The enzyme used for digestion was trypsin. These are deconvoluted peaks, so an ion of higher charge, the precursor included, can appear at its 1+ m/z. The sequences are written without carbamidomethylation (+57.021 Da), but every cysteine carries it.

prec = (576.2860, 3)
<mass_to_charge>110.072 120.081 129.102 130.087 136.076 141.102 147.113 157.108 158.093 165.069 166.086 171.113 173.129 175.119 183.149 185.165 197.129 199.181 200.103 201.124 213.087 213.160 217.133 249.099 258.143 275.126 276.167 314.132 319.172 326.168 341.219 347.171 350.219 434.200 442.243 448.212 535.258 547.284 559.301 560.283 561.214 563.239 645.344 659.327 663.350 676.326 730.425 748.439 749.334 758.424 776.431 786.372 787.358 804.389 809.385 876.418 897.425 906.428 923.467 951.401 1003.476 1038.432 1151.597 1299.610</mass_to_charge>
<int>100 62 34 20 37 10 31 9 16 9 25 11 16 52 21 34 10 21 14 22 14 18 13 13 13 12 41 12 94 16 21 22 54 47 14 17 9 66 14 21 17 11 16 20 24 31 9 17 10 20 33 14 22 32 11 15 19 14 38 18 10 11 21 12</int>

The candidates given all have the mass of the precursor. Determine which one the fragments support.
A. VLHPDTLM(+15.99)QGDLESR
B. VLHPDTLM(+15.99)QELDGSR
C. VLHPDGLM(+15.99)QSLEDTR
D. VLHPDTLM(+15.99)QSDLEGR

Answer: B

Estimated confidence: 99%
Fragment assignments: 175.119 -> y1 | 319.172 -> y3 | 434.200 -> y4 | 547.284 -> y5 | 676.326 -> y6 | 804.389 -> y7 | 213.160 -> b2 | 350.219 -> b3 | 663.350 -> b6 | 776.431 -> b7 | 923.467 -> b8 | 157.108 -> y1-H2O | 158.093 -> y1-NH3 | 786.372 -> y7-H2O | 787.358 -> y7-NH3 | 749.334 -> y13-NH3++ | 758.424 -> b7-H2O | 185.165 -> a2 | 748.439 -> a7 | 213.087 -> internal PD | 110.072 -> immonium H